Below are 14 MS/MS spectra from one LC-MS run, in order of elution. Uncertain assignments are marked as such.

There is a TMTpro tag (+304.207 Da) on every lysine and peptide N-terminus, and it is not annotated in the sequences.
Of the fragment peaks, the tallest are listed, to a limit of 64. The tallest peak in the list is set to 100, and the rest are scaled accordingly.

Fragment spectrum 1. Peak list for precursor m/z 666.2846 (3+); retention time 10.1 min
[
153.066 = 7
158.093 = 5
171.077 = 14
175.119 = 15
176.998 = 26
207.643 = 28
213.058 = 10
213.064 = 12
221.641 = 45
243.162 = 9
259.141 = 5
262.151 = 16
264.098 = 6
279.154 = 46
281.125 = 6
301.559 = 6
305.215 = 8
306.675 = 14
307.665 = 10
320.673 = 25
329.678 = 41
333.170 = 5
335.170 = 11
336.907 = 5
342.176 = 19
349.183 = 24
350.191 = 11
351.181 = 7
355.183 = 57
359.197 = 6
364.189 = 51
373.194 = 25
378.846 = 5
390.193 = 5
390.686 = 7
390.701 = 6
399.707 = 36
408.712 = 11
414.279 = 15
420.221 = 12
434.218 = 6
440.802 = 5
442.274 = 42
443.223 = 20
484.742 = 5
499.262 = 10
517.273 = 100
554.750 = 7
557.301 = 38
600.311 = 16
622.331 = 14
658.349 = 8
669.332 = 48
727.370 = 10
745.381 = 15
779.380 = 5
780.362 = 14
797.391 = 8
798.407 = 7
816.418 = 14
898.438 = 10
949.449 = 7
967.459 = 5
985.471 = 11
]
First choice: HDTSAS[+79.9663]TQST[+79.9663]PASSR
P(correct): 0.80
Next best: HDTSASTQS[+79.9663]T[+79.9663]PASSR (confidence 0.10); HDTSAST[+79.9663]QST[+79.9663]PASSR (confidence 0.05)
Interpreted peaks (first sequence): {"y1+": 175.119, "y2+": 262.151, "y3+": 349.183, "y4+": 420.221, "y5+": 517.273, "y5++": 259.141, "b1+": 442.274, "b1++": 221.641, "b2+": 557.301, "b2++": 279.154, "b3+": 658.349, "b3++": 329.678, "b4+": 745.381, "b4++": 373.194, "b5+": 816.418, "b5++": 408.712, "y1-NH3+": 158.093, "y5-H2O+": 499.262, "y6-H3PO4+": 600.311, "b3-H2O++": 320.673, "b4-H2O+": 727.370, "b4-H2O++": 364.189, "b5-H2O+": 798.407, "b5-H2O++": 399.707, "b6-H3PO4++": 443.223, "a1+": 414.279, "whole tag": 305.215}

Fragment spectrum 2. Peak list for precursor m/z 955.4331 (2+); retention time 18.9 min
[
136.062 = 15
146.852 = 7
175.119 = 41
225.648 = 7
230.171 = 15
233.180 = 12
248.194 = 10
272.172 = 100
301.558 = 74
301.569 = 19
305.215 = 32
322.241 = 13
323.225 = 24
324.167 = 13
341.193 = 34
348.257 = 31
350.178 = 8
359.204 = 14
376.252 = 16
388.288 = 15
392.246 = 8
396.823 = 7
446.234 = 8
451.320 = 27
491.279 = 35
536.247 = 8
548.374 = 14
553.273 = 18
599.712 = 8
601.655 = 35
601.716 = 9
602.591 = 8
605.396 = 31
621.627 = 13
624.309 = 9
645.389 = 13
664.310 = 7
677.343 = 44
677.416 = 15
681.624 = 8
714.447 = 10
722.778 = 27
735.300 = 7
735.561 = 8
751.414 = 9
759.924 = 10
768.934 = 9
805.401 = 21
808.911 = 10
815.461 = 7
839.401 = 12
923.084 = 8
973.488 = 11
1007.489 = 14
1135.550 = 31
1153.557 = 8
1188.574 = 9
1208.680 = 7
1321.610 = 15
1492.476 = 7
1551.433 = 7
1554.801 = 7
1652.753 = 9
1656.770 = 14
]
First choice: ADADAGPAGGTAPDS[+79.9663]PR
P(correct): 0.99
Interpreted peaks: {"y1+": 175.119, "y2+": 272.172, "b1+": 376.252, "b2+": 491.279, "b4+": 677.343, "b6+": 805.401, "b8+": 973.488, "b11+": 1188.574, "y3-H3PO4+": 341.193, "y5-H3PO4+": 553.273, "y6-H3PO4+": 624.309, "y9-H3PO4+": 839.401, "y11-H3PO4+": 1007.489, "y13-H3PO4+": 1135.550, "y15-H3PO4+": 1321.610, "a1+": 348.257, "whole tag": 305.215}

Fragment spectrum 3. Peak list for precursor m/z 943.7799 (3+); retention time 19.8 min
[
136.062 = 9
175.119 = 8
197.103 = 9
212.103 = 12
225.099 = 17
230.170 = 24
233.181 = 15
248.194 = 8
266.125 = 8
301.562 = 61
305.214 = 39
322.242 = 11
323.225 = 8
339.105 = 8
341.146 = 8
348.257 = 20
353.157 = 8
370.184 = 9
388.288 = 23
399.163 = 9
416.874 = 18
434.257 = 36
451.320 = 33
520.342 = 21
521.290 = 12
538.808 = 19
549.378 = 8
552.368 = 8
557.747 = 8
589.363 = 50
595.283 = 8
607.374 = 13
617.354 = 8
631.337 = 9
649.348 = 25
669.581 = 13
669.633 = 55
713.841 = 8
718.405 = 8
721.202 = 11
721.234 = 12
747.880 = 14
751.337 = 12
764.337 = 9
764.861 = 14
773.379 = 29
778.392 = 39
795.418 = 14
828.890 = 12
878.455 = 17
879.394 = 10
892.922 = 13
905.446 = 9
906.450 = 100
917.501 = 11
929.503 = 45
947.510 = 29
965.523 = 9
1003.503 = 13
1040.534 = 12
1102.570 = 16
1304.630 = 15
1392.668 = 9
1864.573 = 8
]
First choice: ESQEQPVSDSHQQPNESS[+79.9663]K
P(correct): 0.90
Next best: ESQEQPVSDSHQQPNES[+79.9663]SK (confidence 0.05)
Interpreted peaks (first sequence): {"y1+": 451.320, "b1+": 434.257, "b2+": 521.290, "b3+": 649.348, "b4+": 778.392, "b5+": 906.450, "b6+": 1003.503, "b7+": 1102.570, "b9+": 1304.630, "b11++": 764.861, "b12++": 828.890, "b13++": 892.922, "y2-H3PO4+": 520.342, "y3-H3PO4+": 607.374, "y6-H3PO4+": 947.510, "b3-H2O+": 631.337, "a5+": 878.455, "PNE internal": 341.146, "SHQ internal": 353.157, "whole tag": 305.214}

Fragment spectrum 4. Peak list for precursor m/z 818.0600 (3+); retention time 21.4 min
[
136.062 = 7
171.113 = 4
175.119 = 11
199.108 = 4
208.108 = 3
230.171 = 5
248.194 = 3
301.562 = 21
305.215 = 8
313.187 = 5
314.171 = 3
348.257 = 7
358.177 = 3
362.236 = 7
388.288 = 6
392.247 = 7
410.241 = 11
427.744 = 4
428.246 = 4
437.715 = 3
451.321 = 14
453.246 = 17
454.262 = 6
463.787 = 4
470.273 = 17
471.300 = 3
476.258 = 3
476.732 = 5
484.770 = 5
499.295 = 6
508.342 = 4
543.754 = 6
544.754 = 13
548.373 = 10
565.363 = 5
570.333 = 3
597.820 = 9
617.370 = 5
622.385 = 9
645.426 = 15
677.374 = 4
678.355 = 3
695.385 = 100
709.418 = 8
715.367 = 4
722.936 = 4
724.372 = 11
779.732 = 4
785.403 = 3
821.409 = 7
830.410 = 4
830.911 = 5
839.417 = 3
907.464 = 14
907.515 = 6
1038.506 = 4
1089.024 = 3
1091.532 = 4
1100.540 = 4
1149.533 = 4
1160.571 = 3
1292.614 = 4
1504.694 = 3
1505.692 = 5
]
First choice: GHAGGQRPEPSS[+79.9663]PDGPAPPTR
P(correct): 0.90
Next best: GHAGGQRPEPS[+79.9663]SPDGPAPPTR (confidence 0.05)
Interpreted peaks (first sequence): {"y1+": 175.119, "y4+": 470.273, "y7+": 695.385, "y9+": 907.464, "b1+": 362.236, "b2+": 499.295, "b3+": 570.333, "b7++": 484.770, "b9++": 597.820, "y4-NH3+": 453.246, "y7-H2O+": 677.374, "y7-NH3+": 678.355, "y12-H3PO4+": 1160.571, "b7-NH3++": 476.258, "b12-H3PO4++": 724.372, "b14-H3PO4++": 830.410, "a2+": 471.300, "precursor-H3PO4+++": 785.403, "PT-CO internal": 171.113, "PT internal": 199.108, "whole tag": 305.215, "b14-H3PO4++ isotope": 830.911}

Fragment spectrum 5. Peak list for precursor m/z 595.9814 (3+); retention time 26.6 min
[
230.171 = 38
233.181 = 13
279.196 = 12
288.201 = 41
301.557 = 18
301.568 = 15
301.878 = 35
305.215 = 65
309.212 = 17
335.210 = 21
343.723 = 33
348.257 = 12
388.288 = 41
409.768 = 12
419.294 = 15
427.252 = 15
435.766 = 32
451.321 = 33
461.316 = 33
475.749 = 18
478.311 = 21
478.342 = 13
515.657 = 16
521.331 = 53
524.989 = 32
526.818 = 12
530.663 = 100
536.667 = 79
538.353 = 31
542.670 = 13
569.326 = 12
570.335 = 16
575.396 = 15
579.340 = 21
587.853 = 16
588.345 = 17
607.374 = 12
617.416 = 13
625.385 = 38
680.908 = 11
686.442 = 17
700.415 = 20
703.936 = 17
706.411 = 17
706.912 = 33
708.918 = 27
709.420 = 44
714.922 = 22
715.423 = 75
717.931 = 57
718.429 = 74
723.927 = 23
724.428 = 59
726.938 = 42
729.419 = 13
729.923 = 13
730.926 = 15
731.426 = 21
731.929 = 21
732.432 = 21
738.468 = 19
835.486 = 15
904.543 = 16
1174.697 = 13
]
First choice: RRS[+79.9663]PS[+79.9663]LSSK
P(correct): 0.99
Interpreted peaks: {"y1+": 451.321, "y2+": 538.353, "y3+": 625.385, "y4+": 738.468, "b1+": 461.316, "b2+": 617.416, "b2++": 309.212, "y2-NH3+": 521.331, "y3-H2O+": 607.374, "y6-H3PO4+": 904.543, "b3-H3PO4+": 686.442, "b3-H3PO4++": 343.723, "b5-H3PO4++": 475.749, "whole tag": 305.215}

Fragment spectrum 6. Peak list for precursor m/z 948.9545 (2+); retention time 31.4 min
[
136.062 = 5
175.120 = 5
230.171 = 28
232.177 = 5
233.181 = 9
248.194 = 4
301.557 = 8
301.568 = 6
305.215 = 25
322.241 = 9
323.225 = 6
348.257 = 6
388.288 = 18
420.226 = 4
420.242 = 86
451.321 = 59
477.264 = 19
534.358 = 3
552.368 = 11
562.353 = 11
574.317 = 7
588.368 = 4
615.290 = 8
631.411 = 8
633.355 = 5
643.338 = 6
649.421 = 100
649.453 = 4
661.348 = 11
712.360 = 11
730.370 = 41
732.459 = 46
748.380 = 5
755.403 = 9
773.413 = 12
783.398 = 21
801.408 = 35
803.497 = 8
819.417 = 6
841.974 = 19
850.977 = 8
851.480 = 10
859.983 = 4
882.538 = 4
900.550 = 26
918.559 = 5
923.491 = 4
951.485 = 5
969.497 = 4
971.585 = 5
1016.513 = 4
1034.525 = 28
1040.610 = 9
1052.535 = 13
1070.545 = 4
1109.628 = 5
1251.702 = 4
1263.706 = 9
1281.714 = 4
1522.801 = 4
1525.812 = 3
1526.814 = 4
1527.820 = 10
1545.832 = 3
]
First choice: DGPSS[+79.9663]APAT[+79.9663]PTK
P(correct): 0.95
Interpreted peaks: {"y1+": 451.321, "y2+": 552.368, "y3+": 649.421, "b1+": 420.242, "b2+": 477.264, "b3+": 574.317, "b4+": 661.348, "y2-H2O+": 534.358, "y3-H2O+": 631.411, "y4-H3PO4+": 732.459, "y5-H3PO4+": 803.497, "y6-H3PO4+": 900.550, "y7-H3PO4+": 971.585, "y7-NH3+": 1052.535, "b4-H2O+": 643.338, "b5-H3PO4+": 730.370, "b6-H3PO4+": 801.408, "b8-H3PO4+": 969.497, "a4+": 633.355, "whole tag": 305.215}

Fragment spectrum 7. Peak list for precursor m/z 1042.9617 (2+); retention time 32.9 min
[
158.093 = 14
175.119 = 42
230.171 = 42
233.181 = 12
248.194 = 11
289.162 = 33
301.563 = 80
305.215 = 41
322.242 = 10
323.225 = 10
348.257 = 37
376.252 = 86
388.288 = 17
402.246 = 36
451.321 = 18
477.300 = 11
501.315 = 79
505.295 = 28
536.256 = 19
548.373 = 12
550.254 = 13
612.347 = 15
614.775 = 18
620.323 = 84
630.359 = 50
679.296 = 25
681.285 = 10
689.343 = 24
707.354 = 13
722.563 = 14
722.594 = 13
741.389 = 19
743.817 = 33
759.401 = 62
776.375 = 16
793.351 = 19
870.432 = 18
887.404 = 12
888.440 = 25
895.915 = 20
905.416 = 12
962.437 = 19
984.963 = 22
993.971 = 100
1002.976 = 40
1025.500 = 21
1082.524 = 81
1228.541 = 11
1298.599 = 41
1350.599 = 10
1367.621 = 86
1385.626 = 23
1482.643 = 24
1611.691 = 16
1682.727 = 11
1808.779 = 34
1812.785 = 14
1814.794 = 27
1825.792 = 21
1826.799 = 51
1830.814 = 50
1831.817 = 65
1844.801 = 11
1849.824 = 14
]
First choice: AEDSS[+79.9663]EGHEEEVLGGR
P(correct): 0.70
Next best: AEDS[+79.9663]SEGHEEEVLGGR (confidence 0.30)
Interpreted peaks (first sequence): {"y1+": 175.119, "y3+": 289.162, "y4+": 402.246, "y5+": 501.315, "y6+": 630.359, "y7+": 759.401, "y8+": 888.440, "y9+": 1025.500, "y10+": 1082.524, "b1+": 376.252, "b2+": 505.295, "b3+": 620.323, "b4+": 707.354, "y1-NH3+": 158.093, "y6-H2O+": 612.347, "y7-H2O+": 741.389, "y8-H2O+": 870.432, "y13-H3PO4+": 1367.621, "y14-H3PO4+": 1482.643, "y15-H3PO4+": 1611.691, "b4-H2O+": 689.343, "b5-H3PO4+": 776.375, "b6-H3PO4+": 905.416, "b7-H3PO4+": 962.437, "b8-H3PO4++": 550.254, "b9-H3PO4+": 1228.541, "b9-H3PO4++": 614.775, "b10-H3PO4++": 679.296, "b11-H3PO4++": 743.817, "b12-H3PO4++": 793.351, "a1+": 348.257, "a2+": 477.300, "precursor-H3PO4++": 993.971, "whole tag": 305.215}

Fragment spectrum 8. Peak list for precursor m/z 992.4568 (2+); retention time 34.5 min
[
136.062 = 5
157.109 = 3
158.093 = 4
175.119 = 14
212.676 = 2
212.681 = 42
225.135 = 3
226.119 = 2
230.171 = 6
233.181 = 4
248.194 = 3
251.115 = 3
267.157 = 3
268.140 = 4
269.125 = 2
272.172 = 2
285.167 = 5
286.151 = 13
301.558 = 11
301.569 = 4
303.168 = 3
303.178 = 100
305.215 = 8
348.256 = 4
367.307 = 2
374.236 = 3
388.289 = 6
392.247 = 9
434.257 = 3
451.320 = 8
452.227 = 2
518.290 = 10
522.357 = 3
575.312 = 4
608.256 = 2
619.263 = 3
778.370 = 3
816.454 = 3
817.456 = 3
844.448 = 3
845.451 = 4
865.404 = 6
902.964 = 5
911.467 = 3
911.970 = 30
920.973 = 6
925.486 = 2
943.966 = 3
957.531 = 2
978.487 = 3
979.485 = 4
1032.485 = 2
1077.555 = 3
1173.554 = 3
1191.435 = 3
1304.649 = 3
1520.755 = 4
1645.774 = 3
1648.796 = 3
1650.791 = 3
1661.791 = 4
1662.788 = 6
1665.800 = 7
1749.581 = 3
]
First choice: SGS[+79.9663]GM[+15.9949]SVISSSSVDQR
P(correct): 0.90
Interpreted peaks: {"y1+": 175.119, "y2+": 303.178, "y7+": 778.370, "y8+": 865.404, "y9+": 978.487, "y10+": 1077.555, "b1+": 392.247, "y1-H2O+": 157.109, "y1-NH3+": 158.093, "y2-H2O+": 285.167, "y2-NH3+": 286.151, "y13-CH4SO+": 1304.649, "b3-H3PO4+": 518.290, "b4-H3PO4+": 575.312, "whole tag": 305.215, "y9+ isotope": 979.485}

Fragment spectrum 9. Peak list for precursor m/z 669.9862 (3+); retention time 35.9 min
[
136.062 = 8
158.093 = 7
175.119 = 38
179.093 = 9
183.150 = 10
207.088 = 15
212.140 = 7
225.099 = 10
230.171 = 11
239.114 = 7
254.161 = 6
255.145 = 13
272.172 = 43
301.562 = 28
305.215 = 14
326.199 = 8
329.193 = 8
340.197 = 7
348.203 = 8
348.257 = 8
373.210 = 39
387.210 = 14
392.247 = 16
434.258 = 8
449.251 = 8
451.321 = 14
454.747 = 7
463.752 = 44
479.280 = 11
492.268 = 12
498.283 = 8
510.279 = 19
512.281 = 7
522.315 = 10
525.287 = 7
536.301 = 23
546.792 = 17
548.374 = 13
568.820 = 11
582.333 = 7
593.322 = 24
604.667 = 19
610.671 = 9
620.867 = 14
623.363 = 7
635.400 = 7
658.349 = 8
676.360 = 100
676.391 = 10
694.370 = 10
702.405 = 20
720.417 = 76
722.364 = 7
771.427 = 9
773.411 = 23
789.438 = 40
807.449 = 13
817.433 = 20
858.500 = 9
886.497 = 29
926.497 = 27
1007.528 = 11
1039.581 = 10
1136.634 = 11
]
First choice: SSGGT[+79.9663]PLHS[+79.9663]PLHTPR
P(correct): 0.99
Interpreted peaks: {"y1+": 175.119, "y2+": 272.172, "y4+": 510.279, "y5+": 623.363, "y6+": 720.417, "b1+": 392.247, "b2+": 479.280, "b3+": 536.301, "b4+": 593.322, "y1-NH3+": 158.093, "y2-H2O+": 254.161, "y2-NH3+": 255.145, "y4-H2O+": 492.268, "y6-H2O+": 702.405, "y7-H3PO4+": 789.438, "y8-H3PO4+": 926.497, "y8-H3PO4++": 463.752, "y9-H3PO4+": 1039.581, "y10-H3PO4+": 1136.634, "y10-H3PO4++": 568.820, "b5-H3PO4+": 676.360, "b6-H3PO4+": 773.411, "b7-H3PO4+": 886.497, "b8-H3PO4++": 512.281, "HT internal": 239.114, "PLH internal": 348.203, "PLHT internal": 449.251, "whole tag": 305.215}

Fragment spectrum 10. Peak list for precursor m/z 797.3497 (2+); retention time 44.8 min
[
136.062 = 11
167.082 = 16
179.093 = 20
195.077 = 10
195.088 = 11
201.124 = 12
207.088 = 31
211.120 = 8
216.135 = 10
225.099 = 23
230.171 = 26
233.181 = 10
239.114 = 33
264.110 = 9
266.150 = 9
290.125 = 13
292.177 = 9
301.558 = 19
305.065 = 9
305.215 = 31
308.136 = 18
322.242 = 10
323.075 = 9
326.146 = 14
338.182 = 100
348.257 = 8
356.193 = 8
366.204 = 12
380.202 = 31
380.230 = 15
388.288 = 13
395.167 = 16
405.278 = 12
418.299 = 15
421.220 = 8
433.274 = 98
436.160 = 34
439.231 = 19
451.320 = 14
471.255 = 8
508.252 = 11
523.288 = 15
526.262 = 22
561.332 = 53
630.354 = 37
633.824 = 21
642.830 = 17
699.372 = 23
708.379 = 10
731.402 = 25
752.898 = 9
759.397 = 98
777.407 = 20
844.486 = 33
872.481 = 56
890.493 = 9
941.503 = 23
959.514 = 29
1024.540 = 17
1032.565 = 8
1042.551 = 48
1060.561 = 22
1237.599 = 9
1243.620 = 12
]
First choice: QQS[+79.9663]EISTHS[+79.9663]I
P(correct): 0.90
Next best: QQSEIS[+79.9663]THS[+79.9663]I (confidence 0.05)
Interpreted peaks (first sequence): {"y3+": 436.160, "b1+": 433.274, "b2+": 561.332, "y2-H3PO4+": 201.124, "y3-H3PO4+": 338.182, "y4-H3PO4+": 439.231, "y5-H3PO4+": 526.262, "b3-H3PO4+": 630.354, "b4-H3PO4+": 759.397, "b5-H3PO4+": 872.481, "b6-H3PO4+": 959.514, "b7-H3PO4+": 1060.561, "a1+": 405.278, "TH-CO internal": 211.120, "TH internal": 239.114, "HS[+79.9663] internal": 305.065, "STH-H2O internal": 308.136, "STH internal": 326.146, "whole tag": 305.215}

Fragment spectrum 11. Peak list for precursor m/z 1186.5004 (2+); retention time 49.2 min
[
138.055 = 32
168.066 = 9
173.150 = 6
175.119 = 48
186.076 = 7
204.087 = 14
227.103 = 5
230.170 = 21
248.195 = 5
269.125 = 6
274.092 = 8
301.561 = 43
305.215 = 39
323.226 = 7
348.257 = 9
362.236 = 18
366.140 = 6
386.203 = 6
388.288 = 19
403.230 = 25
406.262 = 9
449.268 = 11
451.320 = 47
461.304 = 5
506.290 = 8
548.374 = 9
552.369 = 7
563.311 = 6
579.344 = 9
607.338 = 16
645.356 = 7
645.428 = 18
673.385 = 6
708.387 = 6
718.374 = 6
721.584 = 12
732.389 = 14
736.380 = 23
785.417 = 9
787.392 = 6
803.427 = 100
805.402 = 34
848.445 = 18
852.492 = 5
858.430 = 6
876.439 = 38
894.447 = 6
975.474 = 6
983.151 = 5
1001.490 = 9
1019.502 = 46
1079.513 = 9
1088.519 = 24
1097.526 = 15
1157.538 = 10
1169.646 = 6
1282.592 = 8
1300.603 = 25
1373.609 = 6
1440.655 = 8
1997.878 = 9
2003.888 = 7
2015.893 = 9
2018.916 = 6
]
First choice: GSGTES[+79.9663]APS[+79.9663]DTDASLEVER
P(correct): 0.95
Interpreted peaks: {"y1+": 175.119, "y3+": 403.230, "y5+": 645.356, "y6+": 732.389, "y7+": 803.427, "y9+": 1019.502, "b1+": 362.236, "b2+": 449.268, "b3+": 506.290, "b4+": 607.338, "b5+": 736.380, "y3-NH3+": 386.203, "y7-H2O+": 785.417, "y9-H2O+": 1001.490, "y12-H3PO4+": 1300.603, "b5-H2O+": 718.374, "b6-H3PO4+": 805.402, "b7-H3PO4+": 876.439, "a4+": 579.344, "a5+": 708.387, "whole tag": 305.215}

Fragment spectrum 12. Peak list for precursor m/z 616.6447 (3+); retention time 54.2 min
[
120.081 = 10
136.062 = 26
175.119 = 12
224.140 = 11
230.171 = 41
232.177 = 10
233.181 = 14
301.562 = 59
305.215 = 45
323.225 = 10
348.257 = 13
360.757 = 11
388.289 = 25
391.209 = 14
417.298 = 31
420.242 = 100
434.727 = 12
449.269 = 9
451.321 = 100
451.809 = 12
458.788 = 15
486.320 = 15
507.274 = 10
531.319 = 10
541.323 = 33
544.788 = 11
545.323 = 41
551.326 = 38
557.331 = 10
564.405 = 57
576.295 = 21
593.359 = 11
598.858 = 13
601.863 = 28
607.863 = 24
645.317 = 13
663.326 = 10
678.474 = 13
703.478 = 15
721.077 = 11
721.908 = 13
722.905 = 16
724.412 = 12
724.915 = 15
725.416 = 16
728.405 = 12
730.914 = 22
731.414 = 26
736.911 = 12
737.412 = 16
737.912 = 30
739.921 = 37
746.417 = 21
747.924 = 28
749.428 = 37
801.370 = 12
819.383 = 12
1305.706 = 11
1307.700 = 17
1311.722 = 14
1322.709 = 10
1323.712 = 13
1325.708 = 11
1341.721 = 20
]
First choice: DSS[+79.9663]SSS[+79.9663]LRLK
P(correct): 0.45
Next best: DSSSS[+79.9663]S[+79.9663]LRLK (confidence 0.30); DSSS[+79.9663]SS[+79.9663]LRLK (confidence 0.20)
Interpreted peaks (first sequence): {"y1+": 451.321, "y2+": 564.405, "y3++": 360.757, "y4++": 417.298, "b1+": 420.242, "b2+": 507.274, "y3-NH3+": 703.478, "y5-H3PO4++": 451.809, "b3-H3PO4+": 576.295, "b4-H3PO4+": 663.326, "whole tag": 305.215}

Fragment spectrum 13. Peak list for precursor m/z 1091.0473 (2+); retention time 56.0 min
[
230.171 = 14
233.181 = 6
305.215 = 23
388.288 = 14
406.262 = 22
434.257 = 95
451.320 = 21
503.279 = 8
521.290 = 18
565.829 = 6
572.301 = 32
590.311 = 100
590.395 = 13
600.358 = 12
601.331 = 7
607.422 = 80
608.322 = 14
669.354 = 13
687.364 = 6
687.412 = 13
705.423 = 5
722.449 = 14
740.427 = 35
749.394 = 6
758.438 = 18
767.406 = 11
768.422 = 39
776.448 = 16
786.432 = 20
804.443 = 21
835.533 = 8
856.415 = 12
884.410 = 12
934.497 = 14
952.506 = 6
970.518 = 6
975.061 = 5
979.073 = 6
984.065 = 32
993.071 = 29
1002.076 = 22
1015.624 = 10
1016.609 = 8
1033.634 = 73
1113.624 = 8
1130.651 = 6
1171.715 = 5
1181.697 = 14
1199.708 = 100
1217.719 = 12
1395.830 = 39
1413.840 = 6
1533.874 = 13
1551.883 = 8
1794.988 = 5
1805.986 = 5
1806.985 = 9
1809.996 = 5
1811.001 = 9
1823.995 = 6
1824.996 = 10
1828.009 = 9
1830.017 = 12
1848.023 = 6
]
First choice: ESS[+79.9663]PVPS[+79.9663]PTLDRK
P(correct): 0.98
Interpreted peaks: {"y1+": 451.320, "y2+": 607.422, "y3+": 722.449, "y4+": 835.533, "y6+": 1033.634, "b1+": 434.257, "b2+": 521.290, "b5+": 884.410, "y2-NH3+": 590.395, "y3-NH3+": 705.423, "y6-H2O+": 1015.624, "y6-NH3+": 1016.609, "y8-H3PO4+": 1199.708, "y8-H3PO4++": 600.358, "y10-H3PO4+": 1395.830, "b2-H2O+": 503.279, "b3-H3PO4+": 590.311, "b4-H3PO4+": 687.364, "b5-H3PO4+": 786.432, "a1+": 406.262, "a5+": 856.415, "whole tag": 305.215}

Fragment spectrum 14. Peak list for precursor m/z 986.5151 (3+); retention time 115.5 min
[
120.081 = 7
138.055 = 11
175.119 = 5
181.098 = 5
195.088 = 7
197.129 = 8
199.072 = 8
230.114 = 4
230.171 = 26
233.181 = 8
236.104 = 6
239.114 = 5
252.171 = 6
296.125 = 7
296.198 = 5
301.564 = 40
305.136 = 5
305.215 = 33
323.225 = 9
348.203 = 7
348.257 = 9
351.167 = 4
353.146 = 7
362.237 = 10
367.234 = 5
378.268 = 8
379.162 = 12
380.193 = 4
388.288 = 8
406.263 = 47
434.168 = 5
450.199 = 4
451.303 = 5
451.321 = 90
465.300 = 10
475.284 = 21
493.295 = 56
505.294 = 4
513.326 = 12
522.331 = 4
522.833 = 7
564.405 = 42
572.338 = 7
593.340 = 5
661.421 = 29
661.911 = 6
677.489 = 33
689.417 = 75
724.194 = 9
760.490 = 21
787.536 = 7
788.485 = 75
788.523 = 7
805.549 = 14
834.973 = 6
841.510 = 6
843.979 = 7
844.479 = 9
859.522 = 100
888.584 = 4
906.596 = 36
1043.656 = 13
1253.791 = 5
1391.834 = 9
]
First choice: TSPVVAPTSEPS[+79.9663]S[+79.9663]PLHTQLLK
P(correct): 0.40
Next best: TSPVVAPTS[+79.9663]EPSS[+79.9663]PLHTQLLK (confidence 0.35); TSPVVAPT[+79.9663]SEPSS[+79.9663]PLHTQLLK (confidence 0.20)
Interpreted peaks (first sequence): {"y1+": 451.321, "y2+": 564.405, "y3+": 677.489, "y4+": 805.549, "y5+": 906.596, "y6+": 1043.656, "y6++": 522.331, "y8+": 1253.791, "b1+": 406.263, "b2+": 493.295, "b4+": 689.417, "b5+": 788.485, "b6+": 859.522, "y4-H2O+": 787.536, "y4-NH3+": 788.523, "y5-H2O+": 888.584, "y6-H2O++": 513.326, "y9-H3PO4++": 661.911, "b2-H2O+": 475.284, "b3-H2O+": 572.338, "b6-H2O+": 841.510, "a1+": 378.268, "a2+": 465.300, "a4+": 661.421, "a5+": 760.490, "PV internal": 197.129, "TQ internal": 230.114, "HT internal": 239.114, "PVV internal": 296.198, "PLH internal": 348.203, "PVVA internal": 367.234, "whole tag": 305.215}

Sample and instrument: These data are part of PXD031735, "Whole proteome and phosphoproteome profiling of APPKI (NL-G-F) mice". Species of origin: Mus musculus. The protease here was trypsin. Tandem mass spectra were obtained on Q Exactive HF by means of HCD fragmentation.